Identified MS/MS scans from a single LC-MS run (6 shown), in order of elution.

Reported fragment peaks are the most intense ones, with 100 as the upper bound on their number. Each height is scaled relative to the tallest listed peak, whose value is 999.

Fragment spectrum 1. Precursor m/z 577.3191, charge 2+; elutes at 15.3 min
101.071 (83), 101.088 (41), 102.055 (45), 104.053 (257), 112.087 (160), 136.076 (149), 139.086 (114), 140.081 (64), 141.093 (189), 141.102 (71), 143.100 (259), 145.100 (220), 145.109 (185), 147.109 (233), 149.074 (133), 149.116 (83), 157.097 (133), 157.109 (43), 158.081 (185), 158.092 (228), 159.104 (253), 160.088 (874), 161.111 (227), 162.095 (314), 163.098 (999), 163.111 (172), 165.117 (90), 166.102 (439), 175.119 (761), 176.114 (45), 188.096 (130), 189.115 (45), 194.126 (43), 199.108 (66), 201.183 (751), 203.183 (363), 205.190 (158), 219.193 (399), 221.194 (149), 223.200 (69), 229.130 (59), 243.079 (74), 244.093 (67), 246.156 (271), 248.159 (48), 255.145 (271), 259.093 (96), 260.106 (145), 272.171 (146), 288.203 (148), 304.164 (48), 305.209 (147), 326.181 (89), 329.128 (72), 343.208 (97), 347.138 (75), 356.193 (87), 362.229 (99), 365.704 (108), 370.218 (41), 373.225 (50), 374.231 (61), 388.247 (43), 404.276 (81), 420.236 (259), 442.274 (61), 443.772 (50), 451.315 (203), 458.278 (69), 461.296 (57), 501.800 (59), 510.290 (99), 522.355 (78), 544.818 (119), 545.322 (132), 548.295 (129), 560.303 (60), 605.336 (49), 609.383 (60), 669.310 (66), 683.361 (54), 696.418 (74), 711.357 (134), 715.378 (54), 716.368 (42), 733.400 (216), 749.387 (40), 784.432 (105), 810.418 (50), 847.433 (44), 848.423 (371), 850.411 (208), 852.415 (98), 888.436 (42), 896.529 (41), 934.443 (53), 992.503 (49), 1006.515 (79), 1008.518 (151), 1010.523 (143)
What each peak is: 175.119: y1; 272.171: y2; 343.208: y3; 442.274: y4; 605.336: y5; 733.400: y6; 420.236: b1; 548.295: b2; 711.357: b3; 810.418: b4; 157.109: y1-H2O; 158.092: y1-NH3; 255.145: y2-NH3; 326.181: y3-NH3; 716.368: y6-NH3; 683.361: a3; 101.071: imm. Q; 112.087: imm. R-NH3; 136.076: imm. Y; 305.209: cleaved tag
Best match: [+304.2054]-DQYVAPR as its M+1 isotope, 99%
Share of listed intensity explained: 21%
Measured neutral mass: 1152.624 Da (M+1 peak)

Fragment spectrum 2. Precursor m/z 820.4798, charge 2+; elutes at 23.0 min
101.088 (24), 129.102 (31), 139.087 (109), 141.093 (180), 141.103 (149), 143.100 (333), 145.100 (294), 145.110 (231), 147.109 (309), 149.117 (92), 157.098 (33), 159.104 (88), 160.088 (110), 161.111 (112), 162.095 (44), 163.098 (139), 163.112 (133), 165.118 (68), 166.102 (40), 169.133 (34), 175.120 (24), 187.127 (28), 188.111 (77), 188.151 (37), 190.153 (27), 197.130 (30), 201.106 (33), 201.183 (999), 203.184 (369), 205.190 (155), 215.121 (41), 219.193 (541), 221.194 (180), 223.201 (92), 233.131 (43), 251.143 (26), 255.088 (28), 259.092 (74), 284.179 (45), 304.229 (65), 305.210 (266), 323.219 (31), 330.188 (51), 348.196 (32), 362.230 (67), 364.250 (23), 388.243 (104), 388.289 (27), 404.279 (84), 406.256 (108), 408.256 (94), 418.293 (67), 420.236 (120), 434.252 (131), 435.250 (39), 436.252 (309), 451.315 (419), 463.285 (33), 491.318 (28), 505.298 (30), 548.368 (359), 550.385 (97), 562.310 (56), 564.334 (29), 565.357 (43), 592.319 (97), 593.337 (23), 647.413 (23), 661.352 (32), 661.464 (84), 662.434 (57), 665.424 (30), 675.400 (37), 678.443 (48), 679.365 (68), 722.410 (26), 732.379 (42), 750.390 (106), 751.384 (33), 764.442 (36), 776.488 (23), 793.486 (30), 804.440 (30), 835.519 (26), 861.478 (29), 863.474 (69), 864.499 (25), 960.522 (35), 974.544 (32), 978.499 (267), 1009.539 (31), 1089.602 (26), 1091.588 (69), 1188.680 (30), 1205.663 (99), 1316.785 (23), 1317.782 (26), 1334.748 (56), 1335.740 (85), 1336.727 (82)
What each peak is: 451.315: y1; 548.368: y2; 661.464: y3; 776.488: y4; 406.256: b1; 463.285: b2; 592.319: b3; 679.365: b4; 750.390: b5; 863.474: b6; 978.499: b7; 1091.588: b8; 661.352: b4-H2O; 732.379: b5-H2O; 564.334: a3; 305.210: cleaved tag
Best match: [+304.2054]-TGESALDLPK[+304.2054] as its M+1 isotope, 99%
Share of listed intensity explained: 21%
Measured neutral mass: 1638.945 Da (M+1 peak)

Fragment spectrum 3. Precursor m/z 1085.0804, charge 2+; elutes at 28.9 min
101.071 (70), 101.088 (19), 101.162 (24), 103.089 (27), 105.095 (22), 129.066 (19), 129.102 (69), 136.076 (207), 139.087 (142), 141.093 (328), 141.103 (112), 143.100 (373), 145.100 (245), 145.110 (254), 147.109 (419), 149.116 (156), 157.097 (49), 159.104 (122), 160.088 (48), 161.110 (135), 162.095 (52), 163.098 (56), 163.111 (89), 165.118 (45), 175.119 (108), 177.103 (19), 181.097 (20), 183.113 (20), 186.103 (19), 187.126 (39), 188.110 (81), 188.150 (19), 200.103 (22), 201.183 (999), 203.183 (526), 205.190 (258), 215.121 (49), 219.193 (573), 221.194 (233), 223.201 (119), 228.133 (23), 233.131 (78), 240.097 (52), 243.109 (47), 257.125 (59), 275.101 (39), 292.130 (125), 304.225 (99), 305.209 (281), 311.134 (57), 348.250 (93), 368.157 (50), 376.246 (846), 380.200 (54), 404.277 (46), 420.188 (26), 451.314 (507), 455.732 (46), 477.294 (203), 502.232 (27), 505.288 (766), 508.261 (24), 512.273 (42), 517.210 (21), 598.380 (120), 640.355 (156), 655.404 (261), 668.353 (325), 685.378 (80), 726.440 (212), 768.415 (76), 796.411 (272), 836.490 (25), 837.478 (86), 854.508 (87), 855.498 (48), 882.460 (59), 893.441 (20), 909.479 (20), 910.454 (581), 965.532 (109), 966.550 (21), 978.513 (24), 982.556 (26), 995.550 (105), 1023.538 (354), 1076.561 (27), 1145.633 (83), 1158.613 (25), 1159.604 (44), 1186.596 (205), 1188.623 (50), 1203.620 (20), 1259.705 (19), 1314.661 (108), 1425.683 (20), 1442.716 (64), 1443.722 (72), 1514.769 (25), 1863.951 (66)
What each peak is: 451.314: y1; 598.380: y2; 655.404: y3; 726.440: y4; 854.508: y5; 982.556: y6; 1145.633: y7; 376.246: b1; 505.288: b2; 668.353: b3; 796.411: b4; 910.454: b5; 1023.538: b6; 1186.596: b7; 1314.661: b8; 1442.716: b9; 837.478: y5-NH3; 965.532: y6-NH3; 1425.683: b9-NH3; 348.250: a1; 477.294: a2; 640.355: a3; 768.415: a4; 882.460: a5; 129.066: internal-AG; 200.103: internal-QA; 228.133: internal-NL; 243.109: internal-QN; 257.125: internal-QQ; 292.130: internal-YQ; 420.188: internal-YQQ; 101.071: imm. Q; 136.076: imm. Y; 305.209: cleaved tag; 1443.722: b9 isotope
Best match: [+304.2054]-AEYQNLYQQAGFK[+304.2054] as its M+1 isotope, 99%
Share of listed intensity explained: 48%
Measured neutral mass: 2168.146 Da (M+1 peak)

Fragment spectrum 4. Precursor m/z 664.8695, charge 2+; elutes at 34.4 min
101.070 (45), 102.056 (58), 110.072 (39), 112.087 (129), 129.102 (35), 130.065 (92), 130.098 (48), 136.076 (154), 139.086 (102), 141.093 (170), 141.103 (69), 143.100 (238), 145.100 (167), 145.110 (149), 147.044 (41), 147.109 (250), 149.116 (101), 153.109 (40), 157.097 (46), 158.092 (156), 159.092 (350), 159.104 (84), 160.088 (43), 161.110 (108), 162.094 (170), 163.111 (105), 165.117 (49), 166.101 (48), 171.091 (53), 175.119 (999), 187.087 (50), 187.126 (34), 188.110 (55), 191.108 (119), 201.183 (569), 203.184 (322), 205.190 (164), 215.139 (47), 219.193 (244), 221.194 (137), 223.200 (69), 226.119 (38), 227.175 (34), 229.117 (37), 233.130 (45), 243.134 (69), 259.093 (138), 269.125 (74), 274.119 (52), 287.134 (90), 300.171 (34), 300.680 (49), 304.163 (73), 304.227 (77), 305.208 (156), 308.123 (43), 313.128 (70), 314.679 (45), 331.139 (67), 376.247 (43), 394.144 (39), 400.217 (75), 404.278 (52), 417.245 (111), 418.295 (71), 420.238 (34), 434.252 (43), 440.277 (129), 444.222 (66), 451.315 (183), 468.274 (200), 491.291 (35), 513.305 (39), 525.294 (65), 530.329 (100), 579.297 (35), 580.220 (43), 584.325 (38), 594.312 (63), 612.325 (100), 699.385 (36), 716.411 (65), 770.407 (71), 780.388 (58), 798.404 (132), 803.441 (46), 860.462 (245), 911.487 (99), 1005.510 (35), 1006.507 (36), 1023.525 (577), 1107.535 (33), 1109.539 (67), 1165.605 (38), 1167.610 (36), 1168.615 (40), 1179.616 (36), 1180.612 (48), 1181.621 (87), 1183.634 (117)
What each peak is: 175.119: y1; 304.163: y2; 417.245: y3; 530.329: y4; 716.411: y5; 803.441: y6; 860.462: y7; 468.274: b1; 525.294: b2; 612.325: b3; 798.404: b4; 911.487: b5; 158.092: y1-NH3; 287.134: y2-NH3; 400.217: y3-NH3; 513.305: y4-NH3; 699.385: y5-NH3; 594.312: b3-H2O; 780.388: b4-H2O; 440.277: a1; 584.325: a3; 313.128: internal-GSW-H2O; 331.139: internal-GSW; 444.222: internal-GSWL; 102.056: imm. E; 112.087: imm. R-NH3; 136.076: imm. Y; 159.092: imm. W
Best match: [+304.2054]-YGSWLLER as its M+1 isotope, 99%
Share of listed intensity explained: 36%
Measured neutral mass: 1327.724 Da (M+1 peak)

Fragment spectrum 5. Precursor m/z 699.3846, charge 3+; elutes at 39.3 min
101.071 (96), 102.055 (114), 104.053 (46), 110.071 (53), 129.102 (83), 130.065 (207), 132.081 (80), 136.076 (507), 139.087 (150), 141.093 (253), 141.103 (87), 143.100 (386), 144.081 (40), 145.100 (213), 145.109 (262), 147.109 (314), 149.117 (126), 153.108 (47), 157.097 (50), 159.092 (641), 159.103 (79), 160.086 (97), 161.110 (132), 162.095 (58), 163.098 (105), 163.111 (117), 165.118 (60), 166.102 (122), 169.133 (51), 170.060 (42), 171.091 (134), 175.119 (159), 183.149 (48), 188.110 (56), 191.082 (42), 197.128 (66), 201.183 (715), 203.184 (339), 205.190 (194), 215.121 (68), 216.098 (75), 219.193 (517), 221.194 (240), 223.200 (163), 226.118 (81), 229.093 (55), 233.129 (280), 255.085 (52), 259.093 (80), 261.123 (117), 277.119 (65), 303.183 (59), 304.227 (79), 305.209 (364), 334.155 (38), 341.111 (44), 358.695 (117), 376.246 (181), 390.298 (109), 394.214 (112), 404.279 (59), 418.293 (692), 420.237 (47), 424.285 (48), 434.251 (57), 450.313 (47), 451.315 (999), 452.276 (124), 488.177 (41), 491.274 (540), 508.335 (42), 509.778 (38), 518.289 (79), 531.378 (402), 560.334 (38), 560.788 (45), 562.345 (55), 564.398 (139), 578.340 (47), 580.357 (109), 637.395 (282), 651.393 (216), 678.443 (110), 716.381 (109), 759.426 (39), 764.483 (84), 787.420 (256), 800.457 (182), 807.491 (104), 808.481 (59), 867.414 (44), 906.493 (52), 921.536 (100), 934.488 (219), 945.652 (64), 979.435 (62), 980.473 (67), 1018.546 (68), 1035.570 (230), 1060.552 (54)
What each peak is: 451.315: y1; 637.395: y2; 800.457: y3; 418.293: b1; 531.378: b2; 678.443: b3; 807.491: b4; 921.536: b5; 1035.570: b6; 1018.546: b6-NH3; 390.298: a1; 102.055: imm. E; 136.076: imm. Y; 159.092: imm. W; 305.209: cleaved tag
Best match: [+304.2054]-IIFENNPYYWK[+304.2054] as its M+1 isotope, 99%
Share of listed intensity explained: 32%
Measured neutral mass: 2095.132 Da (M+1 peak)

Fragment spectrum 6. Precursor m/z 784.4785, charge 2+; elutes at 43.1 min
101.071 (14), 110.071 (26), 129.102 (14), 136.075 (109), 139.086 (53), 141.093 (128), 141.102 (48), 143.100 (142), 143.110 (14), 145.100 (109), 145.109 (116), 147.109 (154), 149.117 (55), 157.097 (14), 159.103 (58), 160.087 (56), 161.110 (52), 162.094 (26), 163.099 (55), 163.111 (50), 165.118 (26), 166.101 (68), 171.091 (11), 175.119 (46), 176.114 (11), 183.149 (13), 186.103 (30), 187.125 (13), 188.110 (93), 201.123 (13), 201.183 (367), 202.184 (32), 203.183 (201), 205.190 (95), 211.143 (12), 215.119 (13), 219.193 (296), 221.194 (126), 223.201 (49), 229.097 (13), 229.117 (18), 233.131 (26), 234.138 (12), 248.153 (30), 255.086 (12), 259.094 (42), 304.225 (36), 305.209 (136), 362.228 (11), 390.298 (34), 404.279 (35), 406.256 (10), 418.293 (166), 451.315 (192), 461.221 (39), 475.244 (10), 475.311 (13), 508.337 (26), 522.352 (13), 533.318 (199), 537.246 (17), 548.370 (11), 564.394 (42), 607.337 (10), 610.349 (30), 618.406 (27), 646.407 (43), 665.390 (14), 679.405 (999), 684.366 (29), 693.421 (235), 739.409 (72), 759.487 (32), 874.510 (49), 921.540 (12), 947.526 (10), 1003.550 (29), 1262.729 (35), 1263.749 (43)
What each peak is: 451.315: y1; 564.394: y2; 921.540: y5; 418.293: b1; 533.318: b2; 646.407: b3; 759.487: b4; 874.510: b5; 1003.550: b6; 390.298: a1; 618.406: a3; 305.209: cleaved tag
Best match: [+304.2054]-LDILDELK[+304.2054] as its M+1 isotope, 90%
Share of listed intensity explained: 17%
Measured neutral mass: 1566.942 Da (M+1 peak)

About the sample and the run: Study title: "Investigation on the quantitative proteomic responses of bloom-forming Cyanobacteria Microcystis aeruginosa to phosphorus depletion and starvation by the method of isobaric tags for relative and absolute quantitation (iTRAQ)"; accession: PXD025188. Sample species: Microcystis aeruginosa. The sample: strain: FACHB-905; material: cells; medium: BG-11 with varied phosphorus; time: 7 days; mixed conditions: phosphorus 5.4 mg/L (2 replicates), 0.054 mg/L (3 replicates), 0 mg/L (3 replicates); fraction: SCX fraction 6. The digest was prepared with trypsin. How were the spectra acquired? On Q Exactive HF, using HCD.